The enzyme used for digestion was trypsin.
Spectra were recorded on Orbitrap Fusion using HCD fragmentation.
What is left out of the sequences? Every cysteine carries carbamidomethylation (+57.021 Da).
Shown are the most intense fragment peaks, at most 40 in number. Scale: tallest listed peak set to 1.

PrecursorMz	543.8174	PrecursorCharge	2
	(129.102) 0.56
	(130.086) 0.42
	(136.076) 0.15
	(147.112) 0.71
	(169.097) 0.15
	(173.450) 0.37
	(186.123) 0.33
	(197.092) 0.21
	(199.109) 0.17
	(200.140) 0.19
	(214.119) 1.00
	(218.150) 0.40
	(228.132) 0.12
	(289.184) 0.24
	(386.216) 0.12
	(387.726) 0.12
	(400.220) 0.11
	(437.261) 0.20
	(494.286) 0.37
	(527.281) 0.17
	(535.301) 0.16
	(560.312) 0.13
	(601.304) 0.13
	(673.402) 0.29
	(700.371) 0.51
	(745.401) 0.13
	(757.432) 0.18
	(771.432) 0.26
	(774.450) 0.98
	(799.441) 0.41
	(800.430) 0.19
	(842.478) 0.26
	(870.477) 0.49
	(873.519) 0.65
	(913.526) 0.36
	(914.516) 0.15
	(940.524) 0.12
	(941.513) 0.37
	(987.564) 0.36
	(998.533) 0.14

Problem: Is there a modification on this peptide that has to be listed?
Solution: No modifications to list.

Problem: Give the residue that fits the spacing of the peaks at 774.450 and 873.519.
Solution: Gap of 99.069 observed, consistent with residue mass 99.068 for valine (V).

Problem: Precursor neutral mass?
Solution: Neutral mass = 2 × (m/z − 1.00728) = 1085.620 Da.

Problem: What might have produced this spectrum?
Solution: VNVTLRQEK - 0.99

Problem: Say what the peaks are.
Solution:
129.102	y1-H2O
130.086	y1-NH3
147.112	y1
186.123	a2
197.092	b2-NH3
214.119	b2
387.726	y6²⁺
437.261	y7²⁺
494.286	y8²⁺
535.301	precursor-NH3²⁺
560.312	y4
673.402	y5
757.432	y6-NH3
774.450	y6
873.519	y7
940.524	b8
987.564	y8